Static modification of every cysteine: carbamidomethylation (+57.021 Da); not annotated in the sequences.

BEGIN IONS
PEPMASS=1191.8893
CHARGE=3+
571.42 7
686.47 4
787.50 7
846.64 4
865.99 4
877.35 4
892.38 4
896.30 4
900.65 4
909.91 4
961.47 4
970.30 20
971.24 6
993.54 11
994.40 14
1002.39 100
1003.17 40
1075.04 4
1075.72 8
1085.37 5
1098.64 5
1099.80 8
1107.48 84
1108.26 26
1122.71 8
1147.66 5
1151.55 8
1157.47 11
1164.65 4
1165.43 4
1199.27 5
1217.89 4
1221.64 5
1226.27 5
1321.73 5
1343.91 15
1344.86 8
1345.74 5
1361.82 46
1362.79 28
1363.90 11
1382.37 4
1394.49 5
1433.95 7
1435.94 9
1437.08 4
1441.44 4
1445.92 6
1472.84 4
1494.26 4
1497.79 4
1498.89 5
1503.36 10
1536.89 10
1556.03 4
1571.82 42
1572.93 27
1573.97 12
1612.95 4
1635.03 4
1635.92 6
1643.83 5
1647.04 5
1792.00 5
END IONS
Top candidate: SGENQSVDKSDTIPIPNGVVTNNSGYITN[+0.9840]GYM[+15.9949]GK (highly likely, 85%); alternatively anything else (less likely, 15%)
PTMs: deamidation on N29 and oxidation on M32 | Chemical formula: C150H237N41O58S | Calculated monoisotopic mass: 3572.6577 Da | Error: -3.2 ppm | Cleavages seen: 11 of 33 | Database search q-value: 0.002 | Protein match: FMR1-interacting protein NUFIP2 (NUFIP2, Q7Z417) | Observed mass: 3572.646 Da
Peak identities: y5+ = 571.42, y6+ = 686.47, y7+ = 787.50, b17++ = 892.38, y8+ = 900.65, b19++ = 970.30, y19++ = 1002.39, y21++ = 1107.48, b11+ = 1147.66, y12+ = 1321.73, b13-H2O+ = 1343.91, b13-H2O+ isotope = 1344.86, b13+ = 1361.82, b13+ isotope = 1362.79, b27++ = 1394.49, y13+ or b28-H2O++ = 1435.94, y14+ = 1536.89, b15+ = 1571.82, b15+ isotope = 1572.93, y15+ = 1635.92, y17+ = 1792.00

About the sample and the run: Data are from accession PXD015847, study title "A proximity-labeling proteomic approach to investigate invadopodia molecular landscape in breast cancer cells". Material from Homo sapiens was analysed. BioID proximity biotinylation was used to map the in-cell neighbours of the invadopodia protein Tks5 in MDA-MB-231 breast cancer cells seeded on gelatin. Biotinylated proteins captured from cells expressing full-length Tks5-BirA*, PX-domain-deleted Tks5-BirA* (short form, not localized to invadopodia) or BirA* alone were compared by label-free quantification, with biological duplicates each injected three times. Experimental condition: strain: MDA-MB-231; material: cells; extract: avidin pulldown of biotinylated proteins. Proteins were digested with trypsin. For these measurements the instrument was LTQ Orbitrap Velos. Fragments were measured at unit resolution, so match them within 0.5 m/z.